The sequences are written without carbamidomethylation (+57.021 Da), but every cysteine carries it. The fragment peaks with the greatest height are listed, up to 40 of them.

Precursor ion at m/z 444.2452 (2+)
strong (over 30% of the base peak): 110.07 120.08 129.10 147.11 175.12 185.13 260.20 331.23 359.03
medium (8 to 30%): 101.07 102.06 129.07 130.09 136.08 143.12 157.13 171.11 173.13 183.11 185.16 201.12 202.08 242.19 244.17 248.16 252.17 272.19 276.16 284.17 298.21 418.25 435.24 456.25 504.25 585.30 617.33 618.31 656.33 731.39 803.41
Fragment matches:
imm Q: 101.07
imm E: 102.06
a1: 129.10
y1-NH3: 130.09
y1: 147.11
a2: 242.19
b2-H2O: 252.17
y2: 276.16
prec-H2O++: 435.24
y5: 618.31
y6: 731.39
Call: [+27.9949]-KLDQVEK
Confidence: tentative
Other possibilities: K[+27.9949]LDQVEK, tentative
Taxon: Mus musculus

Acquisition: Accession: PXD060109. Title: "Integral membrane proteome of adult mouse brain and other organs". Species of origin: Mus musculus. Experimental condition: genotype: wild type; material: lung; extract: integral membrane fraction (carbonate-extracted); time: adult. Proteins were cut into peptides with trypsin.